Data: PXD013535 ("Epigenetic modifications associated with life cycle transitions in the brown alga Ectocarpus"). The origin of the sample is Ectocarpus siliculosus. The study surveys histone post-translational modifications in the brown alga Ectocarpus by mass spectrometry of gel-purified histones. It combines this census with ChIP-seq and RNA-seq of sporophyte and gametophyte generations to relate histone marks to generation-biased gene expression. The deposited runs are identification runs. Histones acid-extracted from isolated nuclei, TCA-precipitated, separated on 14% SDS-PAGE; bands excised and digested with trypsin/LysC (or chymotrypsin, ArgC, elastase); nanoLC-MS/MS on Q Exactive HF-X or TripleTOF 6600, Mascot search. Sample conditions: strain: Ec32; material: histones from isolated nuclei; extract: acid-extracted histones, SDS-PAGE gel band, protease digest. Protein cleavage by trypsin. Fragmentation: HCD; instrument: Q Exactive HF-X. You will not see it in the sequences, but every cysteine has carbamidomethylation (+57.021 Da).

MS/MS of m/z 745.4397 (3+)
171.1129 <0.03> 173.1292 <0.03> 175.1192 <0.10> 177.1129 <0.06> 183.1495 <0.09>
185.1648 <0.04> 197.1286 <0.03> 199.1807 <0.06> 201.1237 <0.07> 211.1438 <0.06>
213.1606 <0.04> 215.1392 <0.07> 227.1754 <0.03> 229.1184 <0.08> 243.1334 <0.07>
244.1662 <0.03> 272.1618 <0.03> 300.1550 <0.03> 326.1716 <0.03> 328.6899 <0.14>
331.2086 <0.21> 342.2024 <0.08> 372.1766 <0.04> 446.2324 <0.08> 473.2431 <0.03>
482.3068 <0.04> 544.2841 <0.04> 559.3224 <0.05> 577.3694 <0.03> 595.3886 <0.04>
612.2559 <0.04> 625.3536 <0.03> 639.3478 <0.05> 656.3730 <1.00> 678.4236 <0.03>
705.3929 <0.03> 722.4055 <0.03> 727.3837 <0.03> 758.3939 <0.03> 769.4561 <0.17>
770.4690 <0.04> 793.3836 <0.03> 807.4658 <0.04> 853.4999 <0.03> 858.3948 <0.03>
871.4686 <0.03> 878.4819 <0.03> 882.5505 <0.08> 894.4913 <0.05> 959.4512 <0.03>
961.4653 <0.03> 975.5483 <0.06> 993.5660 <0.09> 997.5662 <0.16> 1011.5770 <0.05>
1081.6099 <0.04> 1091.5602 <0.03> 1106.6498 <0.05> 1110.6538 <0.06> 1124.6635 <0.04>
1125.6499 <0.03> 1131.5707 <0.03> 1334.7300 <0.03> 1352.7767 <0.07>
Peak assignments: y1 +R 175.1192, y3 +GV 331.2086, y4 +D 446.2324, y5 +I 559.3224, y6 +P 656.3730, y6(2+) 328.6899, y7 +L 769.4561, y8 +L 882.5505, y9 +D 997.5662, y10 +L 1110.6538, b2 +LG 171.1129, b3 +T 272.1618, b5 +PI 482.3068, b6 +L 595.3886, b10 1011.5770, b11 +L 1124.6635, b13 +LD 1352.7767, y6-NH3 639.3478, b6-H2O 577.3694, b7-H2O 678.4236, b8-H2O 807.4658, b9-H2O 894.4913, b10-H2O 993.5660, b11-H2O 1106.6498, a3 244.1662, int PI-CO 183.1495, int VL-CO 185.1648, int LT-H2O 197.1286, int IL-CO 199.1807, int LD-CO 201.1237, int PI 211.1438, int VL 213.1606, int LT 215.1392, int IL 227.1754, int LD 229.1184, int PID 326.1716, int LLD 342.2024
Peptide candidates:
* LGTPILTESVLLDLLPIDGVR (0.99)
Theoretical neutral mass: 2233.2933 Da
Share of listed intensity explained: 79%
Bonds covered: 14 of 20
Protein's organism: Ectocarpus siliculosus
Neutral mass: 2233.297 Da
Order not shown by the fragments: L1-G2, P4-I5, T7-V10, G19-V20